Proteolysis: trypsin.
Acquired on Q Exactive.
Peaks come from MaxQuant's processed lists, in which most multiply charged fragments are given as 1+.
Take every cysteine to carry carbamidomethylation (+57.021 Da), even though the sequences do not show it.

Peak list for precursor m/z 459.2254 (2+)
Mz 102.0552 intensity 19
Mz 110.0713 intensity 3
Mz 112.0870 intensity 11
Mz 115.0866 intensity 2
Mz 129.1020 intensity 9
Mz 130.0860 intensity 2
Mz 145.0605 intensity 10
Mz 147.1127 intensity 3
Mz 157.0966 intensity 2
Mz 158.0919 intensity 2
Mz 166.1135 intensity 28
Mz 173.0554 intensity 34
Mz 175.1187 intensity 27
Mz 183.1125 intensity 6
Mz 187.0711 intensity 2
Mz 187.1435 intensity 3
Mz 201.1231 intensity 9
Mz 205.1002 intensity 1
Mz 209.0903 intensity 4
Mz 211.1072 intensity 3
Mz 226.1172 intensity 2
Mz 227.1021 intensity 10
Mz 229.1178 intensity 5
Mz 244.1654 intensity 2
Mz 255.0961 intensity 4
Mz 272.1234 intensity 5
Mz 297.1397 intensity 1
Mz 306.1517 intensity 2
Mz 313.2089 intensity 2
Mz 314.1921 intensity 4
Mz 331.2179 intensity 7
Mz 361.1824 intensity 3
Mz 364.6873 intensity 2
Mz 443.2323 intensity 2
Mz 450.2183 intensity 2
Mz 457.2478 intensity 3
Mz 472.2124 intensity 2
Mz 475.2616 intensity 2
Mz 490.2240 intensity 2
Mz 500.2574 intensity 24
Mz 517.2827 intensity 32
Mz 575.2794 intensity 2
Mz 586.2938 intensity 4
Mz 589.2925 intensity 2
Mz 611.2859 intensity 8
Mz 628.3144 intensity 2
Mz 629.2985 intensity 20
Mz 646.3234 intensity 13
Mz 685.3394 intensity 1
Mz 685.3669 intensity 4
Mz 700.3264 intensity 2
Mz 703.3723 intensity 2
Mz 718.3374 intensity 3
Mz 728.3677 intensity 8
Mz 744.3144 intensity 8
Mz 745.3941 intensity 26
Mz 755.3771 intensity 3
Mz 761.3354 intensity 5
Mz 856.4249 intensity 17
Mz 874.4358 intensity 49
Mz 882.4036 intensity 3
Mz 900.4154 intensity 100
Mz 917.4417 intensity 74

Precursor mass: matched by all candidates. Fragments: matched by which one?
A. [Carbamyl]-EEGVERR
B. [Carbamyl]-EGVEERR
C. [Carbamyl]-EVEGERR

C, that is, [Carbamyl]-EVEGERR. Matching b and y ions: 4 for A, 4 for B and 7 for C.

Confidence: 0.90
Ions assigned: 102.06 E immonium | 112.09 R-NH3 immonium | 145.06 a1 | 158.09 y1-NH3 | 173.06 b1 | 175.12 y1 | 272.12 b2 | 313.21 y2-H2O | 314.19 y2-NH3 | 331.22 y2 | 364.69 y6-NH3++ | 443.23 y3-NH3 | 450.22 precursor-H2O++ | 472.21 internal EGER | 500.26 y4-NH3 | 517.28 y4 | 628.31 y5-H2O | 629.30 y5-NH3 | 646.32 y5 | 728.37 y6-NH3 | 745.39 y6 | 917.44 precursor